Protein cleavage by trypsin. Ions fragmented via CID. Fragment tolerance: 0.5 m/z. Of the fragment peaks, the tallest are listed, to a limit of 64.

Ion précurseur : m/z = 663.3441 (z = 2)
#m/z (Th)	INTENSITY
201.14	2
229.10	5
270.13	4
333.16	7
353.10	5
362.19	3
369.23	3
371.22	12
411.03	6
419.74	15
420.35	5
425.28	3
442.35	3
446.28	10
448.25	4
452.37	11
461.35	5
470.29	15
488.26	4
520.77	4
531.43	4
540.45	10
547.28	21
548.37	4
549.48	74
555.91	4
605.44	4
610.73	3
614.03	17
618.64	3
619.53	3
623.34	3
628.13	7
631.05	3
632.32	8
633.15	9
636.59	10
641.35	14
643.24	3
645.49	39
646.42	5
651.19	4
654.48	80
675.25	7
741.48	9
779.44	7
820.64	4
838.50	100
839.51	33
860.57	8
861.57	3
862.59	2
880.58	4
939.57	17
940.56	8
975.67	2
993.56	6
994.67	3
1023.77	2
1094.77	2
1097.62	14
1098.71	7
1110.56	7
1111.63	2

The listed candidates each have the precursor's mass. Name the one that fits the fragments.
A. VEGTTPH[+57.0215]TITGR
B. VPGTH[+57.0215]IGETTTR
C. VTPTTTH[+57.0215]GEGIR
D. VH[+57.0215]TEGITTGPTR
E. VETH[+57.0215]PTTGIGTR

Candidate A: VEGTTPH[+57.0215]TITGR. Matches (b and y ions) = 19 for A, 3 for B, 3 for C, 4 for D and 9 for E.

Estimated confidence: fairly high
Marked peaks: a2 = 201.14, b2 = 229.10, y3 = 333.16, b4-H2O = 369.23, y6++ = 371.22, y7++ = 419.74, y4 = 446.28, b5-H2O = 470.29, b5 = 488.26, y9++ = 520.77, y10-H2O++ = 540.45, y5 = 547.28, y5 M+1 = 548.37, y10++ = 549.48, y11++ = 614.03, parent-H2O++ = 654.48, y6 = 741.48, b7 = 779.44, y7 = 838.50, y7 M+1 = 839.51, b8 = 880.58, y8 = 939.57, y8 M+1 = 940.56, b9 = 993.56, b9 M+1 = 994.67, y10 = 1097.62, y10 M+1 = 1098.71